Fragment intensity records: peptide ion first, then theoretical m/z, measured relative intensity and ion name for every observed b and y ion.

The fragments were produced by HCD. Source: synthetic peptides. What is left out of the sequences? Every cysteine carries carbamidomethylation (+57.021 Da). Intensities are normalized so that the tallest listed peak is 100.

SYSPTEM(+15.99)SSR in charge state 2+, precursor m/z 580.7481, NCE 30
412.184(100) y7 2+
823.361(73) y7
910.393(60) y8
455.700(55) y8 2+
251.103(52) b2
726.309(20) y6
338.135(18) b3
625.261(13) y5
496.218(10) y4
363.658(5) y6 2+
349.183(5) y3
175.119(2) y1
262.151(2) y2
313.134(1) y5 2+

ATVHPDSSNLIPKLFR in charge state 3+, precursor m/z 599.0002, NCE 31
660.419(100) y5
909.406(33) b9
1022.490(29) b10
693.891(19) y12 2+
330.713(17) y5 2+
409.219(8) b4
773.503(7) y6
435.271(7) y3
563.366(6) y4
455.207(5) b9 2+
175.119(4) y1
1135.574(4) b11
762.420(3) y13 2+
886.587(2) y7
795.363(2) b8
173.092(2) b2
322.187(2) y2
387.255(2) y6 2+
1174.694(1) y10
587.851(1) y10 2+
708.331(1) b7
511.749(1) b10 2+
1087.662(1) y9
621.299(1) b6
1000.630(1) y8
1289.721(1) y11

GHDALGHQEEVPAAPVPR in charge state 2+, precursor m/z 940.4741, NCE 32
707.420(100) y7
1386.712(67) y13
381.152(55) b4
1192.632(39) y11
310.115(38) b3
1064.573(38) y10
494.236(33) b5
1329.691(32) y12
1173.528(30) b11
468.293(30) y4
688.316(26) b7
195.088(25) b2
806.488(25) y8
551.257(25) b6
935.531(21) y9
272.172(20) y2
1074.460(17) b10
843.434(17) y16 2+
816.375(15) b8
1499.797(15) y14
785.920(14) y15 2+
945.417(11) b9
539.330(10) y5
665.349(9) y12 2+
1570.834(8) y15
1412.655(6) b14
610.367(6) y6
175.119(5) y1
911.963(5) y17 2+
1685.861(5) y16
693.860(4) y13 2+
750.402(4) y14 2+
1341.618(3) b13
587.268(3) b11 2+
1608.776(2) b16
706.831(2) b14 2+
671.313(2) b13 2+
537.734(2) b10 2+
371.240(2) y3
755.358(1) b15 2+
635.794(1) b12 2+
1270.581(1) b12

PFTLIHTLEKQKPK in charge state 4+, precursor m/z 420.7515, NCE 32
244.166(100) y2
554.827(76) y9 2+
147.113(49) y1
611.369(36) y10 2+
667.911(35) y11 2+
346.176(35) b3
718.435(33) y12 2+
245.128(32) b2
486.298(29) y8 2+
372.261(26) y3
459.260(20) b4
757.457(20) y6
370.221(19) y9 3+
500.319(19) y4
971.588(19) y8
870.541(18) y7
628.414(18) y5
709.403(15) b6
405.729(14) b7 2+
355.205(14) b6 2+